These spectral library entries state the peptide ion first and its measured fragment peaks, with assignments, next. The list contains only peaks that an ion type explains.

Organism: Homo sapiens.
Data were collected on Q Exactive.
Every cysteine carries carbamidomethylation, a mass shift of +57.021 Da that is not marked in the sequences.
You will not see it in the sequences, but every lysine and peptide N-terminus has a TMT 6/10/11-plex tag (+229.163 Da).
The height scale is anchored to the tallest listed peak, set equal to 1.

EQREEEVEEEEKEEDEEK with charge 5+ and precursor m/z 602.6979
102.055 Th / 0.75 <immonium E>
230.170 Th / 0.77 <cleaved tag>
359.212 Th / 0.07 <b(1)+>
376.276 Th / 1.00 <y(1)+>
487.307 Th / 0.21 <y(2)-H2O+>
505.318 Th / 0.34 <y(2)+>
515.753 Th / 0.10 <b(6)++>
565.287 Th / 0.11 <b(7)++>
616.351 Th / 0.16 <y(3)-H2O+>
629.809 Th / 0.09 <b(8)++>
634.364 Th / 0.10 <y(3)+>
694.331 Th / 0.06 <b(9)++>
749.391 Th / 0.09 <y(4)+>
Estimated probability: 99%